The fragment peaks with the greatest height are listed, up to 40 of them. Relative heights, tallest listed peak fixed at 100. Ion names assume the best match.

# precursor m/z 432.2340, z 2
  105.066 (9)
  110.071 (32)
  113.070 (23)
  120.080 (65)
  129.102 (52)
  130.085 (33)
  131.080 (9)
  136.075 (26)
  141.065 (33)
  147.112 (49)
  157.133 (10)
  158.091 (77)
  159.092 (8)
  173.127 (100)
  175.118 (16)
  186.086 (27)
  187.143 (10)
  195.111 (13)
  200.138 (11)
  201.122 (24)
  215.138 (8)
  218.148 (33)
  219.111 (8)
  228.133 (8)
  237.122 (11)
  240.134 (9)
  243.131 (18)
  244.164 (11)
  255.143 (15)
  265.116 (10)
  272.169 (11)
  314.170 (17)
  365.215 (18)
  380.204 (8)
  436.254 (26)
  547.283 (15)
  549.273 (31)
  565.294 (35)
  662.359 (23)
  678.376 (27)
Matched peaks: 147.11 y1+ +K, 218.15 y2+ +A, 365.22 y3+ +F, 436.25 y4+ +A, 565.29 y5+ +E, 678.38 y6+ +L, 186.09 b2+ +NA, 129.10 y1-H2O+, 130.09 y1-NH3+, 200.14 y2-H2O+, 201.12 y2-NH3+, 547.28 y5-H2O+, 158.09 a2+, 215.14 internal LE-CO, 219.11 internal AF, 243.13 internal LE, 314.17 internal ALE, 120.08 immonium F
Proposed sequence: NALEAFAK (0.99)
PTMs: none
Chemical formula: C39H62N10O12
Intensity explained: 56%
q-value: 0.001
Order not shown by the fragments: N1-A2

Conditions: Digestion protease: trypsin. Mass spectrometer: Q Exactive. Fragmentation method: HCD.